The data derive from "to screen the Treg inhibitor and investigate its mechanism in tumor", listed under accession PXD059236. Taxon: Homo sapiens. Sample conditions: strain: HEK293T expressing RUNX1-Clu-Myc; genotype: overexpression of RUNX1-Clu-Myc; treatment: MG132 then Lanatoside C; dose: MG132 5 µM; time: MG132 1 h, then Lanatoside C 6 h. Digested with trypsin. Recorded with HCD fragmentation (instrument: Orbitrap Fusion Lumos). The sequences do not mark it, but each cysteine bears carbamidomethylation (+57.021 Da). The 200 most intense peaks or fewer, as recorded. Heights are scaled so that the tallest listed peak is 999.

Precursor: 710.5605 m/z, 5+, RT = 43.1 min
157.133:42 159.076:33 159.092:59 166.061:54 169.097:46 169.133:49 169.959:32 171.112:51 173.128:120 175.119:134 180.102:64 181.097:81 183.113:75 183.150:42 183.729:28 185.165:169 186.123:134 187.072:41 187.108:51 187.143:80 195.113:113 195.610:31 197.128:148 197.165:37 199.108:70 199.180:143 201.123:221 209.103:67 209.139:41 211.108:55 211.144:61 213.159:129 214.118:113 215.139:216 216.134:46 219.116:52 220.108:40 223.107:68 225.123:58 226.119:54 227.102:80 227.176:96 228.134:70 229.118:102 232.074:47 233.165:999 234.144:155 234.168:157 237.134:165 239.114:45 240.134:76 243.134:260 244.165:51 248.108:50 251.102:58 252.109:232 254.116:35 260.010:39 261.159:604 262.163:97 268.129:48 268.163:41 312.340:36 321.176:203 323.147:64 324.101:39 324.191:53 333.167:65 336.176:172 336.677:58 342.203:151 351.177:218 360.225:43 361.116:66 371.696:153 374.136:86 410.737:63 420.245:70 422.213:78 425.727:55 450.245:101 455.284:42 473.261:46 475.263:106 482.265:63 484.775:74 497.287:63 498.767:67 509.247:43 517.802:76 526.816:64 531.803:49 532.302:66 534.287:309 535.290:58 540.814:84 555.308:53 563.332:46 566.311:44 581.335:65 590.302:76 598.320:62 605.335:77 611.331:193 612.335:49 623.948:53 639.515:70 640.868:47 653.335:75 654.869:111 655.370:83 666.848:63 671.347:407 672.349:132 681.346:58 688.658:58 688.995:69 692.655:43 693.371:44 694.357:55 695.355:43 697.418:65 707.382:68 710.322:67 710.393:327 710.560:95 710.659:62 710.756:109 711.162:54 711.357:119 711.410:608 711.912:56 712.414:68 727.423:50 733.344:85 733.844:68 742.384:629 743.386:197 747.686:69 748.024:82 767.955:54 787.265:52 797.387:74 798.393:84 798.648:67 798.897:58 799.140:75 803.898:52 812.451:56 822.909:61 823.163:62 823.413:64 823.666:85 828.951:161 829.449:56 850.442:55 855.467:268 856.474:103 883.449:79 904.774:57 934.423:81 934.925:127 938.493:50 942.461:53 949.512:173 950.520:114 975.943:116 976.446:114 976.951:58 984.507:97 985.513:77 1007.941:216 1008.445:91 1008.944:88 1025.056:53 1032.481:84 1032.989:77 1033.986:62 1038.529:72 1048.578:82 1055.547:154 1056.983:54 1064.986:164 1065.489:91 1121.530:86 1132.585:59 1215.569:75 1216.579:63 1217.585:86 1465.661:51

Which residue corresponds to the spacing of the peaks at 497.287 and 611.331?
The residue matching the gap of 114.044 is asparagine (N), residue mass 114.043.

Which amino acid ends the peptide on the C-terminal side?
That is lysine (K).

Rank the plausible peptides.
FLVHNVKELEVLLM(+15.99)CNKSYCAEIAHNVSSK, 99%

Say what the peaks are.
a2 = 233.165 | y7 = 742.384 | b2 = 261.159 | y6 = 671.347 | y5 = 534.287 | y8 = 855.467 | internal EL = 243.134 | internal HN = 252.109 | internal EV-CO = 201.123 | internal VHN = 351.177 | internal EL-CO = 215.139 | y17²⁺ = 1007.941 | y3 = 321.176 | y7+i = 743.386 | b5 = 611.331 | y6²⁺ = 336.176 | internal LV-CO = 185.165 | internal VH = 237.134 | a2+i = 234.168 | y2 = 234.144 | y10 = 1055.547 | y7²⁺ = 371.696 | internal LEV = 342.203 | internal LL-CO = 199.180 | internal NV-CO = 186.123 | y6+i = 672.349 | internal LV = 213.159 | y16²⁺+i = 934.925 | y17-CH4SO²⁺ = 975.943 | y17-CH4SO²⁺+i = 976.446 | internal NV = 214.118 | b11²⁺ = 654.869 | parent⁵⁺+i = 710.756 | b8-H2O²⁺ = 475.263 | y8+i = 856.474 | internal EV = 229.118 | internal VHNV = 450.245 | b2+i = 262.163 | y9 = 984.507 | internal LL = 227.176 | parent⁵⁺ = 710.560 | y17²⁺+i = 1008.445 | y17²⁺+2i = 1008.944 | y11+2i = 1217.585 | y13²⁺ = 733.344 | b9²⁺ = 540.814 | b11²⁺+i = 655.370 | y19³⁺+i = 748.024 | y16²⁺ = 934.423 | internal AHNV = 422.213 | b10²⁺ = 605.335 | y9+i = 985.513 | y11 = 1215.569 | y6-H2O = 653.335 | y14²⁺ = 797.387 | y10-NH3 = 1038.529 | y4 = 420.245 | y19³⁺ = 747.686 | internal SY-CO = 223.107 | y13²⁺+i = 733.844 | internal AH = 209.103 | internal CAE = 361.116 | b9-NH3²⁺ = 532.302 | internal AHN = 323.147 | y11+i = 1216.579 | b4 = 497.287 | y6²⁺+i = 336.677 | y17-CH4SO²⁺+2i = 976.951 | internal SY = 251.102 | y5+i = 535.290 | internal EL-H2O = 225.123 | internal EV-H2O = 211.108 | b13²⁺ = 767.955 | internal LEV-H2O = 324.191 | internal VS = 187.108 | y13 = 1465.661 | b5+i = 612.335 | b9-H2O²⁺ = 531.803 | internal CA = 232.074 | internal VS-H2O = 169.097 | y2-H2O = 216.134 | b6-NH3 = 693.371 | b3 = 360.225 | internal LEVL = 455.284 | internal VH-CO = 209.139 | internal YC = 324.101

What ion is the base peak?
What appears at m/z 233.165 is a2, namely the first 2 residues (FL), charge 1+, minus CO.

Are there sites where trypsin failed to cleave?
2 skipped, after K7 and K17.